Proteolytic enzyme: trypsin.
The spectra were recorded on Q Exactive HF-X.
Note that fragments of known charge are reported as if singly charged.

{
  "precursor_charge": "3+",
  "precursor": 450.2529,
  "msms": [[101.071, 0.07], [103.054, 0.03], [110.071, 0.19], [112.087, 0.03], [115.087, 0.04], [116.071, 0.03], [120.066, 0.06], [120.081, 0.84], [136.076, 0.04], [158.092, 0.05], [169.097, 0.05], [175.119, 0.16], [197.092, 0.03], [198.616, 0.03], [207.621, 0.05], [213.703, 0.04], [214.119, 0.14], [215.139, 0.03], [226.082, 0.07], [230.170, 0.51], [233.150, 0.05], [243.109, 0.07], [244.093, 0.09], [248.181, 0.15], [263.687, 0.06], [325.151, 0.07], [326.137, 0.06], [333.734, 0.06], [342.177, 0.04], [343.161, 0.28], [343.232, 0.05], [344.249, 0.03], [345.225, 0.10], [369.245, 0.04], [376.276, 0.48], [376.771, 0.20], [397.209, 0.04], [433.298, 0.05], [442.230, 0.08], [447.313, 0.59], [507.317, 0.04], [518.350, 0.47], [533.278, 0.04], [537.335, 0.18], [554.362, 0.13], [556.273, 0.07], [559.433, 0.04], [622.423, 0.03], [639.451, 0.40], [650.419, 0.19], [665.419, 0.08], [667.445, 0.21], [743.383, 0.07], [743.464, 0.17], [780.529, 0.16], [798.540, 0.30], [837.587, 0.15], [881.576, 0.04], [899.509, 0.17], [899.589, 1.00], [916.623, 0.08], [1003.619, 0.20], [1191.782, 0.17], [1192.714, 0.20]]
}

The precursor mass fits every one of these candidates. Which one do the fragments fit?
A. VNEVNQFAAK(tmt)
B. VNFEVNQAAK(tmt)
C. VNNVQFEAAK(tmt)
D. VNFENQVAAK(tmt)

Answer: A
b and y ions with a match: 8 for A, 4 for B, 4 for C and 4 for D.

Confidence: near certain
Interpreted peaks: 120.081 (Imm-F); 447.313 (y2); 230.170 (cleaved tag); 376.276 (y1); 518.350 (y3); 343.161 (b3); 214.119 (b2); 442.230 (b4); 665.419 (y4); 101.071 (Imm-Q); 325.151 (b3-H2O); 556.273 (b5); 326.137 (b3-NH3); 342.177 (int VNQ); 197.092 (b2-NH3)